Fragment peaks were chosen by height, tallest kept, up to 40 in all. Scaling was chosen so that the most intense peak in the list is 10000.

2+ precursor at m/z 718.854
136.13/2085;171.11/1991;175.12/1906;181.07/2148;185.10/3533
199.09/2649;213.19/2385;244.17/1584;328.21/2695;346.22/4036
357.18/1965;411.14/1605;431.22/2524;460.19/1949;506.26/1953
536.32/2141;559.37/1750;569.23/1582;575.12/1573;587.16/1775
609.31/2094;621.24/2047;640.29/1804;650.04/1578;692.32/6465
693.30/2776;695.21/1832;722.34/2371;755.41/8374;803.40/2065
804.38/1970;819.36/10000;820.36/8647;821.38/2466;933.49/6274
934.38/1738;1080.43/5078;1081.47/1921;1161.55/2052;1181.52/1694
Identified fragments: {"506.26": "y5", "621.24": "y6", "692.32": "y7", "820.36": "y8", "411.14": "y8++", "933.49": "y9", "1080.43": "y10", "1181.52": "y11", "640.29": "y12++", "357.18": "b4", "803.40": "y8-NH3", "693.30": "y7 iso1", "821.38": "y8 iso1", "934.38": "y9 iso1", "1081.47": "y10 iso1"}
Best match: SAPTFLQADNSASK
How sure: 99%
Calculated monoisotopic mass: 1435.6943 Da | Bonds covered: 8 of 13 | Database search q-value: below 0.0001 | Protein match: Protein serine/threonine phosphatase (Tery_0619, Q118L2) | Location: 432-445 | Neutral mass: 1435.693 Da

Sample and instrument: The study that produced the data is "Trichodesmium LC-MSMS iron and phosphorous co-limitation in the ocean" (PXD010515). Biological source: Trichodesmium erythraeum IMS101. Conditions of this sample: strain: IMS101. Proteins were subjected to digestion with trypsin. The instrument in this experiment was Orbitrap Fusion. Fragment m/z values are accurate only to about 0.5.